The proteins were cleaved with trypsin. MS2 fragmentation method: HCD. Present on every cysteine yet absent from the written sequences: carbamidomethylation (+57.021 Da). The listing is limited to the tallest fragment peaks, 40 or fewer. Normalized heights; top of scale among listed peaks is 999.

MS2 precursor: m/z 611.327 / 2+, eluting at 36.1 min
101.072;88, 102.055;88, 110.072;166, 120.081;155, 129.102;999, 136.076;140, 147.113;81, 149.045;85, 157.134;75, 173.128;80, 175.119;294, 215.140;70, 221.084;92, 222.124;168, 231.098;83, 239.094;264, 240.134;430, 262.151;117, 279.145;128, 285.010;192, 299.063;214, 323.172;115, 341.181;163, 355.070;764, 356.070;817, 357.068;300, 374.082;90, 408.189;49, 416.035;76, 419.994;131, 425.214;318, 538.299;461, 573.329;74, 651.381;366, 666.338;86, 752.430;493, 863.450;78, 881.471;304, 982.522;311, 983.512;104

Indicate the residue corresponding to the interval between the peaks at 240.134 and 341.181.
Gap 101.047: threonine (T), residue mass 101.048.

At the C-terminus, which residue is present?
R, that is, arginine.

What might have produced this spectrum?
(pyro)-QKTETIIYSR
Certainty: confident

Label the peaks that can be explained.
175.119 = y1 | 262.151 = y2 | 425.214 = y3 | 538.299 = y4 | 651.381 = y5 | 752.430 = y6 | 881.471 = y7 | 982.522 = y8 | 240.134 = b2 | 341.181 = b3 | 408.189 = y3-17 | 222.124 = b2-18 | 323.172 = b3-18 | 666.338 = b6-18 | 215.140 = TI internal | 231.098 = TE internal | 101.072 = immonium Q | 102.055 = immonium E | 136.076 = immonium Y

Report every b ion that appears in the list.
b2 and b3.

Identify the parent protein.
Caspase recruitment domain-containing protein 11 (CARD11, Q9BXL7), residues 1018 to 1027.

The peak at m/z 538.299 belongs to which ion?
The ion at m/z 538.299 is y4, corresponding to the last 4 residues (IYSR), charge 1+.